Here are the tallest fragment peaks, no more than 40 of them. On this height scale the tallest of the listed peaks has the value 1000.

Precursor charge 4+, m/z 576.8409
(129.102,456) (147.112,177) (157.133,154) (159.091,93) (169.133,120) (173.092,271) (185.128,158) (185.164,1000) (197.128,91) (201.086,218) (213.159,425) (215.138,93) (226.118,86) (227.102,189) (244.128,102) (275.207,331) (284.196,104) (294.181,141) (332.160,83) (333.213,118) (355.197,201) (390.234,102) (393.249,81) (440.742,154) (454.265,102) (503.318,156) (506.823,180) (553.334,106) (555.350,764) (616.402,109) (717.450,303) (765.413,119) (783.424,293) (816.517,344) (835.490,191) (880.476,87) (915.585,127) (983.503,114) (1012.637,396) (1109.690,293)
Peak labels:
  129.10 y(1)-H2O
  147.11 y(1)
  157.13 internal LA-CO
  169.13 internal PV-CO
  173.09 internal AE-CO
  185.13 internal LA
  185.16 a(2)
  197.13 internal PV
  201.09 internal AE
  213.16 b(2)
  215.14 internal TL
  227.10 internal EP
  244.13 internal DK
  275.21 y(2)
  284.20 b(3)
  294.18 internal PPV
  355.20 internal PEK
  390.23 y(3)
  393.25 internal PPVV
  454.27 internal PEKV
  503.32 y(4)
  506.82 y(9)^2
  553.33 internal PEKVV
  555.35 y(10)^2
  616.40 y(5)
  717.45 y(6)
  816.52 y(7)
  915.59 y(8)
  1012.64 y(9)
  1109.69 y(10)
ID: VLAEPEKVVTEPPVVTLLDKK (prob. 0.99)
Calculated mass: 2303.3352 Da | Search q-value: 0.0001 | Source protein: Volume-regulated anion channel subunit LRRC8E (LRRC8E, Q6NSJ5) | Species: Homo sapiens | Neutral mass: 2303.334 Da

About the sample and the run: The study's record names Homo sapiens and Mus musculus. Protein digestion was performed with trypsin. The data come from Orbitrap Exploris 480.